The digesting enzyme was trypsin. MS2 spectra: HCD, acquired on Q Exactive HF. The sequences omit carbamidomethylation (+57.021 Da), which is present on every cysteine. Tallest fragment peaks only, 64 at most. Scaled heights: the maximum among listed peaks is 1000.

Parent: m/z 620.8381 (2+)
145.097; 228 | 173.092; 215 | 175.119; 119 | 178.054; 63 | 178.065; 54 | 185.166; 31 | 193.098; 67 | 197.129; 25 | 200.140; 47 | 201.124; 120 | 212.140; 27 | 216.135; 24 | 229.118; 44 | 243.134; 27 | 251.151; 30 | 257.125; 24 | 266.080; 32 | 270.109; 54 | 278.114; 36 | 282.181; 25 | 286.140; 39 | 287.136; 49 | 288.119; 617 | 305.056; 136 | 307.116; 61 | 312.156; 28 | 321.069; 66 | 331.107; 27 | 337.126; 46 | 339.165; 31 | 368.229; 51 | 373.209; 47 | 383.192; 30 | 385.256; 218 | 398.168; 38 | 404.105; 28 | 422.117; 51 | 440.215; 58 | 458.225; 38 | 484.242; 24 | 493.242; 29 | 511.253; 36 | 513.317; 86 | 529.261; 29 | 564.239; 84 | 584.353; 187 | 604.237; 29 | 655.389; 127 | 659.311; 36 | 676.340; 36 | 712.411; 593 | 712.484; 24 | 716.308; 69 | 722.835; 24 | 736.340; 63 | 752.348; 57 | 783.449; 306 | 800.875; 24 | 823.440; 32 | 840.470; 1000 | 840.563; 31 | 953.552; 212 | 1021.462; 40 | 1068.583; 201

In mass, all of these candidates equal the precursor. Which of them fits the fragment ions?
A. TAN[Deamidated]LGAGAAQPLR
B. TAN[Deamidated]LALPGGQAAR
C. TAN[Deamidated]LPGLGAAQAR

TAN[Deamidated]LGAGAAQPLR, listed as A. Count the b and y ions that match: 14 for A, 6 for B and 6 for C.

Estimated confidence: confident, 99%
Peak annotations: 145.097 a2; 173.092 b2; 175.119 y1; 201.124 internal N[Deamidated]L-CO; 229.118 internal N[Deamidated]L; 257.125 internal GAGA; 270.109 b3-H2O; 286.140 internal N[Deamidated]LG; 288.119 b3; 368.229 y3-NH3; 383.192 b4-H2O; 385.256 y3; 440.215 b5-H2O; 458.225 b5; 511.253 b6-H2O; 513.317 y4; 529.261 b6; 584.353 y5; 655.389 y6; 712.411 y7; 783.449 y8; 823.440 y9-NH3; 840.470 y9; 953.552 y10; 1068.583 y11